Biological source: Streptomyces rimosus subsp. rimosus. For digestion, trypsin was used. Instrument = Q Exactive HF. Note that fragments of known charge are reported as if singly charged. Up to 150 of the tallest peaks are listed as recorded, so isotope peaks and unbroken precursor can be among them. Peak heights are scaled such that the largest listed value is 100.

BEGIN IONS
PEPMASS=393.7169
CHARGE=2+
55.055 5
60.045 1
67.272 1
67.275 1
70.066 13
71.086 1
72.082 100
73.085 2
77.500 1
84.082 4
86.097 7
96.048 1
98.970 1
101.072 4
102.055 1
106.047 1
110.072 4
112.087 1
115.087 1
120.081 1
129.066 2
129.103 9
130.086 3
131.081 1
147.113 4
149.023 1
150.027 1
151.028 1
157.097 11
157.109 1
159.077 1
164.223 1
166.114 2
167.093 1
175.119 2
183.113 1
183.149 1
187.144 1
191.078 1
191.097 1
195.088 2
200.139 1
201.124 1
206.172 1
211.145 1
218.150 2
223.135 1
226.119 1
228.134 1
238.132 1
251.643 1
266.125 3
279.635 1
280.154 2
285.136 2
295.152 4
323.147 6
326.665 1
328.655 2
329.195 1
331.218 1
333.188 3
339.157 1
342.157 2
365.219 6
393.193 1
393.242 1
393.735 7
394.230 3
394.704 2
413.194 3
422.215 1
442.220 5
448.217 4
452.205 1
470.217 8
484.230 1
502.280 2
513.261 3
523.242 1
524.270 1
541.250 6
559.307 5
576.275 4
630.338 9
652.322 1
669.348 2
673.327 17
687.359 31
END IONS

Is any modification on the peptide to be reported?
None.

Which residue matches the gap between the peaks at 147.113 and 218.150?
Taking the difference yields 71.037, in agreement with alanine (A), residue mass 71.037.

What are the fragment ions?
147.113 → y1 +K
218.150 → y2 +A
365.219 → y3 +F
502.280 → y4 +H
251.643 → y4^2+
280.154 → y5^2+ +G
630.338 → y6 +A
687.359 → y7 +G
157.097 → b2 +VG
228.134 → b3 +A
422.215 → b5 +GH
130.086 → y1-17
201.124 → y2-17
129.103 → a2
200.139 → a3
101.072 → int(GA-28)
129.066 → int(GA)
167.093 → int(GH-28)
195.088 → int(GH)
266.125 → int(AGH)
285.136 → int(HF)
323.147 → int(GAGH)
342.157 → int(GHF)
413.194 → int(AGHF)
72.082 → imm(V)
84.082 → imm(K-17)
110.072 → imm(H)
120.081 → imm(F)
73.085 → imm(V) 13C

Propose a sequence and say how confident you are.
1) VGAGHFAK: 99%

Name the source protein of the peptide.
6-phosphogluconate dehydrogenase, decarboxylating (gnd, A0ABY3Z2N1), residues 157 to 164.

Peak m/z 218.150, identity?
m/z 218.150 is identified as y2, representing the last 2 residues (AK), charge 1+.

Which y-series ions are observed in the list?
y1, y2, y3, y4, y5, y6 and y7.

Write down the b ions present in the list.
b2, b3 and b5.